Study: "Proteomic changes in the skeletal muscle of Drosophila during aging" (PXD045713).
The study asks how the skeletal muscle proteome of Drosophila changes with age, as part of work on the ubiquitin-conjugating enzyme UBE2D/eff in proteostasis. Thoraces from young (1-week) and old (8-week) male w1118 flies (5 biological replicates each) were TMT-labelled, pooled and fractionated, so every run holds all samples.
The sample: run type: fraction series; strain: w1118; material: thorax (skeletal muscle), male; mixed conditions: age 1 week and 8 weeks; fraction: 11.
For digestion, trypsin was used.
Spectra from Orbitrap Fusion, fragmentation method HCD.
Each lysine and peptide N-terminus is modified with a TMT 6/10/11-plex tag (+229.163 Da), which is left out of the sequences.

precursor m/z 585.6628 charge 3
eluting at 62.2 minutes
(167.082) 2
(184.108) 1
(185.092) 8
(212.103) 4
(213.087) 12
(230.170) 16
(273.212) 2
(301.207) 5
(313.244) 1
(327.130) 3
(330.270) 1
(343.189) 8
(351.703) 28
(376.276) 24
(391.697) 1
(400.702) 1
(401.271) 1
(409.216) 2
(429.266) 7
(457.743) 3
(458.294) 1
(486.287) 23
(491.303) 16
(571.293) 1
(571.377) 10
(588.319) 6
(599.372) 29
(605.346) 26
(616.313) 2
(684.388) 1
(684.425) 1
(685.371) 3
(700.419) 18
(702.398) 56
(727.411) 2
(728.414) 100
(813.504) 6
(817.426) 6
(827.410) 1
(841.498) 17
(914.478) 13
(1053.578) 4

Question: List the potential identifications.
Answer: AQGLEIPDPNDK, probability 0.99

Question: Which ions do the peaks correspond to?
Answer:
int. PN-CO: 184.108
int. PD-CO: 185.092
int. PN: 212.103
int. PD: 213.087
whole tag: 230.170
a1: 273.212
b1: 301.207
int. DPN: 327.130
y4-NH3^2: 343.189
y4^2: 351.703
y1: 376.276
y5-NH3^2: 400.702
a2: 401.271
y5^2: 409.216
b2: 429.266
y6^2: 457.743
a3: 458.294
b3: 486.287
y2: 491.303
a4: 571.377
y3-NH3: 588.319
b4: 599.372
y3: 605.346
y4-H2O: 684.388
y4-NH3: 685.371
a5: 700.419
y4: 702.398
b5: 728.414
a6: 813.504
y5: 817.426
b6: 841.498
y6: 914.478
b8: 1053.578

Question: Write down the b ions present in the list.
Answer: b1, b2, b3, b4, b5, b6 and b8.

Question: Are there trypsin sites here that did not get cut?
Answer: None were missed.

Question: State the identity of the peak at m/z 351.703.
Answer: The peak at m/z 351.703 is y4^2: the last 4 residues (PNDK), charge 2+.